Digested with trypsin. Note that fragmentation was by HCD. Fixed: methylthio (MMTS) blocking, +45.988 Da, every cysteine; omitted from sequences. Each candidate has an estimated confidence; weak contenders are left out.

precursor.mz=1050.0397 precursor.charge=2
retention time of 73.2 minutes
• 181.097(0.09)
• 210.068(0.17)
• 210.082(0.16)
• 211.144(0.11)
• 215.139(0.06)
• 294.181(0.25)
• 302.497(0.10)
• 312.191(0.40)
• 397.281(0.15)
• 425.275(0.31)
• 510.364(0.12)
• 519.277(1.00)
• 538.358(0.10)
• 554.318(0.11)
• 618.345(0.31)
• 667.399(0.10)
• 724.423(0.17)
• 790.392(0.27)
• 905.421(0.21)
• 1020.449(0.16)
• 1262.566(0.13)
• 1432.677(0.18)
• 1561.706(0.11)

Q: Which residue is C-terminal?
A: Lysine, written K.

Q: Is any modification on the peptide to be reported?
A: Yes, the peptide has deamidation on N12.

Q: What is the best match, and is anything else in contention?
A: LPTLLEGIEIDN[+0.9840]GDVPSTSK
ID confidence: near certain, 99%

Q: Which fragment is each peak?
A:
mz,ion
211.144,b2
215.139,internal TL
294.181,b3-H2O
312.191,b3
397.281,a4
425.275,b4
510.364,a5
519.277,y5
538.358,b5
554.318,internal PTLLE
618.345,y6
667.399,b6
724.423,b7
790.392,y8
905.421,y9
1020.449,y10
1262.566,y12
1432.677,y14